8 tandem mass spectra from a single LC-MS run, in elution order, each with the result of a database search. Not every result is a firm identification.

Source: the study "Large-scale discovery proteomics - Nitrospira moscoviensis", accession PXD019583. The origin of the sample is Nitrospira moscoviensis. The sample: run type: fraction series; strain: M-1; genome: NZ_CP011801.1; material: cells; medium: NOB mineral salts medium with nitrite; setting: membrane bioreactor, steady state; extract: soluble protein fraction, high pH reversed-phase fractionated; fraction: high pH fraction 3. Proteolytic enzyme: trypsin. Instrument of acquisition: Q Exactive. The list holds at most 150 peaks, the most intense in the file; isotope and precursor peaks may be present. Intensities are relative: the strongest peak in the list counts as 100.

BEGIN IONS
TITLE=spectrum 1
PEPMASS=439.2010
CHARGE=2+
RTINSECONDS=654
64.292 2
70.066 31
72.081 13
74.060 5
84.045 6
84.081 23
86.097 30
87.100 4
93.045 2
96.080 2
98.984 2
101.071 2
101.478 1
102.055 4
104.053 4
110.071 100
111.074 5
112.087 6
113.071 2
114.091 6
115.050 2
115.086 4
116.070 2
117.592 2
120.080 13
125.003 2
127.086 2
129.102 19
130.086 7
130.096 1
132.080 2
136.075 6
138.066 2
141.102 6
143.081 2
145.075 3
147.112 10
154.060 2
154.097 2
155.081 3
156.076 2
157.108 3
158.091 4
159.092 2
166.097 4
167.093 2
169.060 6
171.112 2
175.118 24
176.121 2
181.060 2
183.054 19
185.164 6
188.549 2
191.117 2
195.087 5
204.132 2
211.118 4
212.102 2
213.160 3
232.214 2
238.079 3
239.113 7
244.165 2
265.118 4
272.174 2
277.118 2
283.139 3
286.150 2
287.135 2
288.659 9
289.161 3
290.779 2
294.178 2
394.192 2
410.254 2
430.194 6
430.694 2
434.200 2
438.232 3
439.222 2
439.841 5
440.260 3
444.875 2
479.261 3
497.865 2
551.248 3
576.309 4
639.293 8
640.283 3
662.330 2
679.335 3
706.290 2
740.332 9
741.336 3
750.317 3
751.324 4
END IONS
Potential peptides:
1) HTGMFER, probability 80%
Observed mass: 876.387 Da
Peak annotations: 74.060 = immonium T | 84.045 = immonium E-H2O | 102.055 = immonium E | 104.053 = immonium M | 110.071 = immonium H | 111.074 = immonium H isotope | 112.087 = immonium R-NH3 | 120.080 = immonium F | 157.108 = y1-H2O | 158.091 = y1-NH3 | 175.118 = y1 | 176.121 = y1 isotope | 211.118 = a2 | 239.113 = b2 | 286.150 = y2-H2O | 287.135 = y2-NH3 | 430.194 = precursor-H2O++ | 430.694 = precursor-H2O++ isotope | 434.200 = y3-NH3 | 639.293 = y5 | 740.332 = y6 | 741.336 = y6 isotope

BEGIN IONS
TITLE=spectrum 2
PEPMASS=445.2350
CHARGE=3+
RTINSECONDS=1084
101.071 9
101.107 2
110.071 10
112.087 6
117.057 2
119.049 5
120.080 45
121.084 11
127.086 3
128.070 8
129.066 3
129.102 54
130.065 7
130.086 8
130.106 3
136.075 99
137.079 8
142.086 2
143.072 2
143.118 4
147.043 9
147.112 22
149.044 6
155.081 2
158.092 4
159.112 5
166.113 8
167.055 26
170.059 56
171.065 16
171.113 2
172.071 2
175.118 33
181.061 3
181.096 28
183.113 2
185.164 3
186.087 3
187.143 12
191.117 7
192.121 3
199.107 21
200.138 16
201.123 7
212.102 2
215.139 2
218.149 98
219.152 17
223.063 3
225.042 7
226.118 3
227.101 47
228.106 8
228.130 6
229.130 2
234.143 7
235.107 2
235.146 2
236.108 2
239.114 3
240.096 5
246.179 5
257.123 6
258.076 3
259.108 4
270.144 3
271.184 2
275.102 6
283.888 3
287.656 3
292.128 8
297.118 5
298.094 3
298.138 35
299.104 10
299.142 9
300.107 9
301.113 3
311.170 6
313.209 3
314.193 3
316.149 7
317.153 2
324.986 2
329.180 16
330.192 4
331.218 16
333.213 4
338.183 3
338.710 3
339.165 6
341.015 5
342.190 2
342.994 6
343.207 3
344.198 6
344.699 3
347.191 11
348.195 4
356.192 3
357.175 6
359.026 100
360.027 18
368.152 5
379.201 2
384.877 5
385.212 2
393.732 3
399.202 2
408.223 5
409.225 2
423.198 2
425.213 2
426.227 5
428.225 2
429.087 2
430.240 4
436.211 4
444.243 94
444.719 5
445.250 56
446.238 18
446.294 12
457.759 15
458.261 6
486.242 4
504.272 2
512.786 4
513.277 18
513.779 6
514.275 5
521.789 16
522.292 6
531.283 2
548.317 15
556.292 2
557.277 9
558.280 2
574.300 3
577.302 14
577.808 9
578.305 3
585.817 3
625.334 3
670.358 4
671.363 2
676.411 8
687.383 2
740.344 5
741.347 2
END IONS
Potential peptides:
1) YQQGAVIAGDRR, probability 99%
Bonds covered: 8 of 11 | Observed mass: 1332.683 Da
Peak annotations: 101.071 = immonium Q | 112.087 = immonium R-NH3 | 136.075 = immonium Y | 137.079 = immonium Y isotope | 158.092 = y1-NH3 | 166.113 = y2++ | 175.118 = y1 | 257.123 = internal-QGA | 275.102 = b2-NH3 | 287.656 = y5++ | 292.128 = b2 | 313.209 = y2-H2O | 314.193 = y2-NH3 | 331.218 = y2 | 344.198 = y6++ | 344.699 = y6++ isotope | 348.195 = y10+++ | 356.192 = internal-QGAV | 357.175 = internal-IAGD | 393.732 = y7++ | 457.759 = y9++ | 458.261 = y9++ isotope | 486.242 = y4-NH3 | 512.786 = y10-H2O++ | 513.277 = y10-NH3++ | 513.779 = y10-NH3++ isotope | 521.789 = y10++ | 522.292 = y10++ isotope | 556.292 = y5-H2O | 557.277 = y5-NH3 | 558.280 = y5-NH3 isotope | 574.300 = y5 | 577.302 = y11-NH3++ | 577.808 = y11-NH3++ isotope | 578.305 = y11-NH3++ 2nd isotope | 585.817 = y11++ | 670.358 = y6-NH3 | 671.363 = y6-NH3 isotope | 687.383 = y6

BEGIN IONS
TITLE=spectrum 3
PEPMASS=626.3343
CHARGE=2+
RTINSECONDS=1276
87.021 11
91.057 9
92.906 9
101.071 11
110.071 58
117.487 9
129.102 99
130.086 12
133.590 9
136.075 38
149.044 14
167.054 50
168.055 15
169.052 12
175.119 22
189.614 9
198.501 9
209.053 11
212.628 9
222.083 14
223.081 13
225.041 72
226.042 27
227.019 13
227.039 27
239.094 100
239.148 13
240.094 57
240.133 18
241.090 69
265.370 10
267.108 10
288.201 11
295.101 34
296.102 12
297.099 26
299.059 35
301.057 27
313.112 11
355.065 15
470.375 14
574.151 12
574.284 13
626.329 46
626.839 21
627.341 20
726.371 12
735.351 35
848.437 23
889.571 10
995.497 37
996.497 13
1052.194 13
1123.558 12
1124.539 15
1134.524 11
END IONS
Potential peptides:
1) KQFITSSEGVR, probability 90%
Bonds covered: 5 of 10 | Observed mass: 1250.654 Da
Peak annotations: 101.071 = immonium Q | 175.119 = y1 | 239.148 = b2-H2O | 240.133 = b2-NH3 | 626.329 = precursor++ | 735.351 = y7 | 848.437 = y8 | 995.497 = y9 | 996.497 = y9 isotope | 1123.558 = y10

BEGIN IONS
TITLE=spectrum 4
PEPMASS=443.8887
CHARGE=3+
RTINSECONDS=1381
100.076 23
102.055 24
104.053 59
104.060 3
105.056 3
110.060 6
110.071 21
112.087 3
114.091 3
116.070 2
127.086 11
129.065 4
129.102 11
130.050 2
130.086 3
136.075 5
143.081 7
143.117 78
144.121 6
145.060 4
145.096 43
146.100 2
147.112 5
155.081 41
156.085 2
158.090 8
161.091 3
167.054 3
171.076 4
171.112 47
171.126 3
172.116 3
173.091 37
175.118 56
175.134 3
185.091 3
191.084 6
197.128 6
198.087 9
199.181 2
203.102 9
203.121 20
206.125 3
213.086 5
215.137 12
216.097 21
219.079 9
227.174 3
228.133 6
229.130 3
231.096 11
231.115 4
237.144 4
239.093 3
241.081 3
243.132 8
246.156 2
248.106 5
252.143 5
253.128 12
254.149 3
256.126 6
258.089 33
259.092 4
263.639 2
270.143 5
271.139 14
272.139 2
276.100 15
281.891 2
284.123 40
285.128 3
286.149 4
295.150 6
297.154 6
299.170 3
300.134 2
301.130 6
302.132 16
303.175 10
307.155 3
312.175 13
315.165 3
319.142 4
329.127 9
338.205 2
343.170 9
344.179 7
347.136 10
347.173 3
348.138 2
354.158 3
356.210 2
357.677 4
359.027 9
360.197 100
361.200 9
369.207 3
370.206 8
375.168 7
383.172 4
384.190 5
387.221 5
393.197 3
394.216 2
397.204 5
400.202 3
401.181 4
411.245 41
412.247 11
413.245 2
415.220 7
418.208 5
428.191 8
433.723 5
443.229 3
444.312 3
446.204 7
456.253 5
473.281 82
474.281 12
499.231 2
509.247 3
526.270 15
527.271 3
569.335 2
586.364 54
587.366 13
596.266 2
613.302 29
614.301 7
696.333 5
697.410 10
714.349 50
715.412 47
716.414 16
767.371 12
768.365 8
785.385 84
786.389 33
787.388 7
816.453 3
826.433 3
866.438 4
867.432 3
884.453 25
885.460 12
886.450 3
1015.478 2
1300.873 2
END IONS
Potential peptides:
1) VAGSMVATSDVHR, probability 99%
Bonds covered: 11 of 12 | Observed mass: 1328.644 Da
Peak annotations: 104.053 = immonium M | 105.056 = immonium M isotope | 110.071 = immonium H | 112.087 = immonium R-NH3 | 143.117 = a2 | 144.121 = a2 isotope | 158.090 = y1-NH3 | 171.112 = b2 | 172.116 = b2 isotope | 175.118 = y1 | 198.087 = internal-AGS-H2O | 206.125 = y3++ | 216.097 = internal-AGS | 228.133 = b3 | 258.089 = internal-GSM-H2O | 259.092 = internal-GSM-H2O isotope | 263.639 = y4++ | 276.100 = internal-GSM | 284.123 = internal-SDV-H2O | 285.128 = internal-SDV-H2O isotope | 295.150 = y2-NH3 | 297.154 = b4-H2O | 302.132 = internal-SDV | 307.155 = y5++ | 312.175 = y2 | 315.165 = b4 | 347.136 = internal-AGSM | 348.138 = internal-AGSM isotope | 357.677 = y6++ | 375.168 = internal-GSMV | 384.190 = y7-H2O++ | 393.197 = y7++ | 394.216 = y3-NH3 | 411.245 = y3 | 412.247 = y3 isotope | 418.208 = a5 | 428.191 = b5-H2O | 433.723 = y8-H2O++ | 446.204 = b5 | 509.247 = y4-NH3 | 526.270 = y4 | 527.271 = y4 isotope | 613.302 = y5 | 614.301 = y5 isotope | 696.333 = y6-H2O | 714.349 = y6 | 767.371 = y7-H2O | 785.385 = y7 | 786.389 = y7 isotope | 787.388 = y7 2nd isotope | 866.438 = y8-H2O | 884.453 = y8 | 885.460 = y8 isotope

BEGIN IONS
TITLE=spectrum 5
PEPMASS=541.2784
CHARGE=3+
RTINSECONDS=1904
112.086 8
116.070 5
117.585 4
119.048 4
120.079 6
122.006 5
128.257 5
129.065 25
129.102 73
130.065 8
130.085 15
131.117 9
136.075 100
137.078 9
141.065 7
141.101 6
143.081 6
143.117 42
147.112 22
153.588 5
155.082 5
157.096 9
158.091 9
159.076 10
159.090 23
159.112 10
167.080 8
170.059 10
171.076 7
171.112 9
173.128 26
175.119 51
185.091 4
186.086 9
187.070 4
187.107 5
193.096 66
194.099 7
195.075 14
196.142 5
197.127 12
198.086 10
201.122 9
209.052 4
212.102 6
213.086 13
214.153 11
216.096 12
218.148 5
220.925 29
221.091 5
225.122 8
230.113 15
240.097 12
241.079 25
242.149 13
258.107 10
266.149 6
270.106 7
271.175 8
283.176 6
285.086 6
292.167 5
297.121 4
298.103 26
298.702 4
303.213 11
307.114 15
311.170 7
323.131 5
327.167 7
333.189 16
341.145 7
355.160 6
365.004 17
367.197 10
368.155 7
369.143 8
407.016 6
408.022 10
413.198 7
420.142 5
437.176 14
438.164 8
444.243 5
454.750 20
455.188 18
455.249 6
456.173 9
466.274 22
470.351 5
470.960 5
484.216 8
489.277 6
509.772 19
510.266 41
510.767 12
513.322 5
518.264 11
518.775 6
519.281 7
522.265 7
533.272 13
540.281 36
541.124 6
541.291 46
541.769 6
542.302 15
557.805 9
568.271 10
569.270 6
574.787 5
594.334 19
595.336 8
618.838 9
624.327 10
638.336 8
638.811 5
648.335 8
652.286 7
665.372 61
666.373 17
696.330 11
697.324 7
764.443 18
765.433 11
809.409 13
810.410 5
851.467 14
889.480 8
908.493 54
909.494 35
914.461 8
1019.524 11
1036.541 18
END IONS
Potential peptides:
1) QEGASLQGSVAQYKR, probability 99%
Bonds covered: 11 of 14 | Observed mass: 1620.813 Da
Peak annotations: 112.086 = immonium R-NH3 | 129.065 = internal-GA | 136.075 = immonium Y | 137.078 = immonium Y isotope | 141.065 = internal-AS-H2O | 143.117 = internal-VA-CO | 158.091 = y1-NH3 | 159.076 = internal-AS | 159.112 = internal-SV-CO | 171.112 = internal-VA | 173.128 = internal-SL-CO | 175.119 = y1 | 186.086 = internal-QG | 187.070 = internal-EG | 187.107 = internal-SV | 198.086 = internal-GAS-H2O | 201.122 = internal-SL | 214.153 = internal-LQ-CO | 216.096 = internal-GAS | 230.113 = a2 | 240.097 = b2-H2O | 241.079 = b2-NH3 | 242.149 = internal-LQ | 258.107 = b2 | 292.167 = internal-YK | 297.121 = b3-H2O | 298.103 = b3-NH3 | 303.213 = y2 | 333.189 = y5++ | 368.155 = b4-H2O | 369.143 = b4-NH3 | 454.750 = y8++ | 455.188 = b5-H2O | 455.249 = y8++ isotope | 456.173 = b5-NH3 | 466.274 = y3 | 509.772 = y9-H2O++ | 510.266 = y9-NH3++ | 510.767 = y9-NH3++ isotope | 518.775 = y9++ | 568.271 = b6-H2O | 569.270 = b6-H2O isotope | 594.334 = y4 | 595.336 = y4 isotope | 618.838 = y11++ | 648.335 = y5-NH3 | 665.372 = y5 | 666.373 = y5 isotope | 696.330 = b7-H2O | 764.443 = y6 | 851.467 = y7 | 908.493 = y8 | 909.494 = y8 isotope | 1019.524 = y9-NH3 | 1036.541 = y9

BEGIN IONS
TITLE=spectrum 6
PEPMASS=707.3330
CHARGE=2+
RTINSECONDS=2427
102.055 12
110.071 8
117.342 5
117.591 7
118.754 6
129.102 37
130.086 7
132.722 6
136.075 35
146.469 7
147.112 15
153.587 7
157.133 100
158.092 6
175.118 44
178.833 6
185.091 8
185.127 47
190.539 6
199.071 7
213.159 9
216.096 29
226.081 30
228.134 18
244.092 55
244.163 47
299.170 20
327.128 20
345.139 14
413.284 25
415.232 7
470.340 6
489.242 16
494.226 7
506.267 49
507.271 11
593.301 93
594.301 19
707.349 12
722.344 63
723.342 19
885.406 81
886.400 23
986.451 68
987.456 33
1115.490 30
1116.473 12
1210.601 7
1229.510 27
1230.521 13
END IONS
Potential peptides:
1) ALNETYESPYAR, probability 99%
Bonds covered: 8 of 11 | Observed mass: 1412.651 Da
Peak annotations: 102.055 = immonium E | 136.075 = immonium Y | 157.133 = a2 | 158.092 = y1-NH3 | 175.118 = y1 | 185.091 = internal-SP | 185.127 = b2 | 216.096 = internal-NE-CO | 226.081 = internal-NE-H2O | 228.134 = internal-LN | 244.092 = internal-NE | 299.170 = b3 | 327.128 = internal-NET-H2O | 345.139 = internal-NET | 489.242 = y4-NH3 | 506.267 = y4 | 507.271 = y4 isotope | 593.301 = y5 | 594.301 = y5 isotope | 722.344 = y6 | 723.342 = y6 isotope | 885.406 = y7 | 986.451 = y8 | 987.456 = y8 isotope | 1115.490 = y9

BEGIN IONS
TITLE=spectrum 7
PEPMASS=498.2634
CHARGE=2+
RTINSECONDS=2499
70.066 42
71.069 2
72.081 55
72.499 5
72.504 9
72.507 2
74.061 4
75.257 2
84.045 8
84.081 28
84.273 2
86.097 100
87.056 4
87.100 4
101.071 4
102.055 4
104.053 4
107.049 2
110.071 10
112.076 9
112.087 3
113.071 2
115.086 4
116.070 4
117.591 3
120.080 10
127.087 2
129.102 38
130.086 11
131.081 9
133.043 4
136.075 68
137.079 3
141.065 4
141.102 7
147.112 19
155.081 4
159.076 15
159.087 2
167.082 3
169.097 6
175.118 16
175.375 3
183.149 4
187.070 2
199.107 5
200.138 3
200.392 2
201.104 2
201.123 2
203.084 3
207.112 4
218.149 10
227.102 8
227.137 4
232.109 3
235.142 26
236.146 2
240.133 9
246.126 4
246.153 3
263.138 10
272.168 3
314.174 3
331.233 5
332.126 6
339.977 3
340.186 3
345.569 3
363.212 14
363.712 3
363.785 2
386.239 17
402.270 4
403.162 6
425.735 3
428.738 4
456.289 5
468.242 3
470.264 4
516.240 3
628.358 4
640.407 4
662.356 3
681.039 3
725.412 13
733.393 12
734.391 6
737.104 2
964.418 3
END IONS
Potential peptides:
1) VYAMEALAK, probability 99%
Bonds covered: 6 of 8 | Observed mass: 994.512 Da
Peak annotations: 72.081 = immonium V | 84.045 = immonium E-H2O | 84.081 = immonium K-NH3 | 86.097 = immonium L/I | 87.100 = immonium L/I isotope | 102.055 = immonium E | 104.053 = immonium M | 129.102 = y1-H2O | 130.086 = y1-NH3 | 136.075 = immonium Y | 137.079 = immonium Y isotope | 147.112 = y1 | 200.138 = y2-H2O | 201.123 = y2-NH3 | 203.084 = internal-AM | 218.149 = y2 | 235.142 = a2 | 236.146 = a2 isotope | 263.138 = b2 | 331.233 = y3 | 332.126 = internal-AME | 402.270 = y4 | 403.162 = internal-AMEA | 662.356 = y6 | 733.393 = y7 | 734.391 = y7 isotope

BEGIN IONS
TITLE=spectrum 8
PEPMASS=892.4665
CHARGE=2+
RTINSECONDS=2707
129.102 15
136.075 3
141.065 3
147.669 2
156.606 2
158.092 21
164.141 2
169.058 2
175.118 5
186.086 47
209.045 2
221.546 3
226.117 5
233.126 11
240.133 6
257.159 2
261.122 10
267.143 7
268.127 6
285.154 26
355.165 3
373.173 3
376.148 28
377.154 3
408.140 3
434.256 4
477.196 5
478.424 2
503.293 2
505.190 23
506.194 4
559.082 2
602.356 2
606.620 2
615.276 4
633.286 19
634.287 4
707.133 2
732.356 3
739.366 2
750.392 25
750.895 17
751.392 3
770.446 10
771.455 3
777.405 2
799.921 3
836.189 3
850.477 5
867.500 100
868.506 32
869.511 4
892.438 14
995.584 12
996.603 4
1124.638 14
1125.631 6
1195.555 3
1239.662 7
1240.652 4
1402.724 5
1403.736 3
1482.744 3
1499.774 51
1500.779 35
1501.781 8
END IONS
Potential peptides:
1) NAVPYDEKPPAVASGIR, probability 99%
Bonds covered: 11 of 16 | Observed mass: 1782.918 Da
Peak annotations: 136.075 = immonium Y | 158.092 = a2 | 169.058 = b2-NH3 | 175.118 = y1 | 186.086 = b2 | 233.126 = internal-PY-CO | 257.159 = a3 | 261.122 = internal-PY | 267.143 = b3-H2O | 268.127 = b3-NH3 | 285.154 = b3 | 376.148 = internal-PYD | 377.154 = internal-PYD isotope | 408.140 = internal-YDE | 434.256 = y9++ | 503.293 = y5 | 505.190 = internal-PYDE | 506.194 = internal-PYDE isotope | 602.356 = y6 | 633.286 = internal-PYDEK | 634.287 = internal-PYDEK isotope | 750.392 = y14++ | 750.895 = y14++ isotope | 751.392 = y14++ 2nd isotope | 770.446 = y8 | 771.455 = y8 isotope | 799.921 = y15++ | 850.477 = y9-NH3 | 867.500 = y9 | 868.506 = y9 isotope | 869.511 = y9 2nd isotope | 995.584 = y10 | 1124.638 = y11 | 1239.662 = y12 | 1402.724 = y13 | 1403.736 = y13 isotope | 1482.744 = y14-NH3 | 1499.774 = y14 | 1500.779 = y14 isotope | 1501.781 = y14 2nd isotope